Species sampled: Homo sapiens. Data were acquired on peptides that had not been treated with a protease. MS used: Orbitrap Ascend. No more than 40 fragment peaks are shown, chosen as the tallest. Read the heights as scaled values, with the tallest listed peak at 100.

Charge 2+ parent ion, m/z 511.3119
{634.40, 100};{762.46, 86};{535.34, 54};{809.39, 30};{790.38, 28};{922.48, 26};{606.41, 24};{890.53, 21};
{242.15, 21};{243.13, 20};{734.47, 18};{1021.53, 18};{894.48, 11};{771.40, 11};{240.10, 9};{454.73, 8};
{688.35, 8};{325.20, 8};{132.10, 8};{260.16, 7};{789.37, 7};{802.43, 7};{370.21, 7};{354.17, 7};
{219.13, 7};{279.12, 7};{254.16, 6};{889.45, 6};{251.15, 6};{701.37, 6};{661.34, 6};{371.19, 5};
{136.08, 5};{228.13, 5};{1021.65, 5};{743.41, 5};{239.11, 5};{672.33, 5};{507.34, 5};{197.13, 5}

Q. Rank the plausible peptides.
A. RPAPLVQQL
Match confidence: very high, 99%

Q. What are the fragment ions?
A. y1 132.10 | internal-VQ 228.13 | y2-H2O 242.15 | y2-NH3 243.13 | b2 254.16 | y2 260.16 | b3 325.20 | y3-H2O 370.21 | y3-NH3 371.19 | a5 507.34 | b5 535.34 | a6 606.41 | b6 634.40 | a7 734.47 | b7 762.46 | b8 890.53

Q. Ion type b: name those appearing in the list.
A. b2, b3, b5, b6, b7 and b8.

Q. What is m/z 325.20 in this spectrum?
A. Peak m/z 325.20 -> b3: the first 3 residues (RPA), charge 1+.

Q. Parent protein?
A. ATPase MORC2 (MORC2, Q9Y6X9), residues 687 to 695.